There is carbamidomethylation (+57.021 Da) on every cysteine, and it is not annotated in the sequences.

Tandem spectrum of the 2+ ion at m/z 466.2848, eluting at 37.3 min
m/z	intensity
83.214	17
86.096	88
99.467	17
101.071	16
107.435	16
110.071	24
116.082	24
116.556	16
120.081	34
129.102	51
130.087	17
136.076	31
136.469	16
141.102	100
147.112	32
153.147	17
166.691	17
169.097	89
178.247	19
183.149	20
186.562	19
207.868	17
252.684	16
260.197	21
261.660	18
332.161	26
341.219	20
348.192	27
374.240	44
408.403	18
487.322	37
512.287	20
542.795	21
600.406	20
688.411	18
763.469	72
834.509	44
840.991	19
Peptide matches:
1. PAYLINLK: 99%
Modified residues: none | Elemental formula: C45H74N10O11 | Bonds covered: 7 of 7 | Organism: Prevotella intermedia | Order taken from the database: none
Marked peaks: 86.10 (imm. L/I) | 129.10 (y_1-H2O) | 130.09 (y_1-NH3) | 136.08 (imm. Y) | 141.10 (a_2) | 147.11 (y_1) | 169.10 (b_2) | 260.20 (y_2) | 332.16 (b_3) | 341.22 (internal LIN) | 348.19 (internal AYL) | 374.24 (y_3) | 487.32 (y_4) | 600.41 (y_5) | 763.47 (y_6) | 834.51 (y_7)

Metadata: This one is from Prevotella intermedia ATCC 25611 = DSM 20706. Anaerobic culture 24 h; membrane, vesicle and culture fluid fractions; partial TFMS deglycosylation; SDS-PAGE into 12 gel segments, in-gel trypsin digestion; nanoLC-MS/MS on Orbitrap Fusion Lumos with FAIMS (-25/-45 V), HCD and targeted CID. Sample conditions: strain: ATCC 25611; medium: brain-heart infusion and tryptic soy broth with hemin, vitamin K and cysteine; time: 24 h growth. Enzyme: trypsin. The instrument used was Orbitrap Fusion Lumos.